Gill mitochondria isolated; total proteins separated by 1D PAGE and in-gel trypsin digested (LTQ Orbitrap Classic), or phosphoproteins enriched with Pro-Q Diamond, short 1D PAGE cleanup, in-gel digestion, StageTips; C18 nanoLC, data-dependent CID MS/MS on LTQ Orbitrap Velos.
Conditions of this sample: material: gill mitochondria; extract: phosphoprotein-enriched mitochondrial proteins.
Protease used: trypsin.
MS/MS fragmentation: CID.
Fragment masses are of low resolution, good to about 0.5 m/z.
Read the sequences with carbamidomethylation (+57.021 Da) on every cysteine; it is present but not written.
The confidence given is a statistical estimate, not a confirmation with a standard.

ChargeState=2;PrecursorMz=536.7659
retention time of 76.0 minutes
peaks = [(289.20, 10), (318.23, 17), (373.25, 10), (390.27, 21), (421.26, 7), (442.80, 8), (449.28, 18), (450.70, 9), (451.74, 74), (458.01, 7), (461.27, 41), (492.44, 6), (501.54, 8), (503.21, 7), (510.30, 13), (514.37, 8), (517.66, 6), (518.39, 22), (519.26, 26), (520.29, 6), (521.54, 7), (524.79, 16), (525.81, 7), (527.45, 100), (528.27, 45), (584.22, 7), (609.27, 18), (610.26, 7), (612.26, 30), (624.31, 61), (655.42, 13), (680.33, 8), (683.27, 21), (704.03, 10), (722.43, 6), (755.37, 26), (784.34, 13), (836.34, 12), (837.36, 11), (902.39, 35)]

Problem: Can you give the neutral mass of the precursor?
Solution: Computed: 1071.517 Da. Method: (m/z − 1.00728) × 2.

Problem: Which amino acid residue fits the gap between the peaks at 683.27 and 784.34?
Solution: Taking the difference yields 101.07, in agreement with threonine (T), residue mass 101.05.

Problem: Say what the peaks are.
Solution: 527.45 precursor-H2O++; 451.74 y7++; 624.31 y5; 461.27 y4; 902.39 y7; 612.26 b5; 755.37 y6; 390.27 y3; 683.27 b6; 449.28 b4; 318.23 b3; 784.34 b7; 373.25 y3-NH3; 289.20 y2; 584.22 a5; 421.26 a4

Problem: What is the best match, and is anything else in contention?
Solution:
#1 GIFMYATNR | 0.99